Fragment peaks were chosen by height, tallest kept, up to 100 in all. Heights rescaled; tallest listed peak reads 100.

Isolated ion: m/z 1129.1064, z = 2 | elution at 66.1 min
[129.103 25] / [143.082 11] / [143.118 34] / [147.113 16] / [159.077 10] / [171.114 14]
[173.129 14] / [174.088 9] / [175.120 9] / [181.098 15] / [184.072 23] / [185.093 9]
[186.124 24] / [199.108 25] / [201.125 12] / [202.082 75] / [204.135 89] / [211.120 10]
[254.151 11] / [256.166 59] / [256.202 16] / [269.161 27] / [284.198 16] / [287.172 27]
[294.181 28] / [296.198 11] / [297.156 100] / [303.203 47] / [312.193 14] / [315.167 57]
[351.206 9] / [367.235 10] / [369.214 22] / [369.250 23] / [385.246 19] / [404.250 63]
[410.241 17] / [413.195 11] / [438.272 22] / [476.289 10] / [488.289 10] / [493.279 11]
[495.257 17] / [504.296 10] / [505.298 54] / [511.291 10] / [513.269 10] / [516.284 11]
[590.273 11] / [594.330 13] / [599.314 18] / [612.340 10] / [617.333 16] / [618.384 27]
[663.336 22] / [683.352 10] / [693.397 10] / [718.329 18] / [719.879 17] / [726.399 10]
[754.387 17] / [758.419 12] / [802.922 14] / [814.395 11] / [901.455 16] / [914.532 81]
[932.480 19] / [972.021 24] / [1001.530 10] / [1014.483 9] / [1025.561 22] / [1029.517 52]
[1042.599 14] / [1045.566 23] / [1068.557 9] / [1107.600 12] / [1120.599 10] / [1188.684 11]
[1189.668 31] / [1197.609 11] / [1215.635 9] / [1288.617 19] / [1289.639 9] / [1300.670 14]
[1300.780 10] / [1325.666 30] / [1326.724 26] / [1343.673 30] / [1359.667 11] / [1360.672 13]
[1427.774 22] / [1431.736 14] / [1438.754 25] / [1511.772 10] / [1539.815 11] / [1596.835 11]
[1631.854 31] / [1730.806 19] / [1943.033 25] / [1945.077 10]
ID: (+43.01)-ASLPTLGFTHFQPAQLTTVGK (confidence 99%)
Calculated monoisotopic mass: 2256.1903 Da
Mass error: +3.5 ppm
Observed mass: 2256.198 Da
Ion assignments: {"y1": 147.113, "y2": 204.135, "y3": 303.203, "y4": 404.250, "y5": 505.298, "y6": 618.384, "y9": 914.532, "y10": 1042.599, "y11": 1189.668, "y12": 1326.724, "y13": 1427.774, "y15": 1631.854, "y18": 1943.033, "y18^2": 972.021, "b2": 202.082, "b3": 315.167, "b5": 513.269, "b10": 1068.557, "b12": 1343.673, "b14": 1511.772, "y1-18": 129.103, "y2-18": 186.124, "y10-17": 1025.561, "b2-18": 184.072, "b3-18": 297.156, "b5-18": 495.257, "b11-18": 1197.609, "b11-18^2": 599.314, "b12-18": 1325.666, "b12-18^2": 663.336, "a2": 174.088, "a3": 287.172, "parent-17^2": 1120.599, "internal LG-28": 143.118, "internal LG": 171.114, "internal SL-28": 173.129, "internal PT-18": 181.098, "internal PT": 199.108, "internal SL": 201.125, "internal LPT-18": 294.181, "internal LPT": 312.193, "internal PTLG": 369.214, "internal PAQL": 410.241, "internal HFQ": 413.195, "internal PAQLT": 511.291, "internal PTLGF": 516.284, "internal PAQLTT": 612.340, "internal PTLGFT": 617.333}

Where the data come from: The sample was obtained from Homo sapiens. The protein sample was treated with trypsin for digestion. Fragmentation technique: HCD.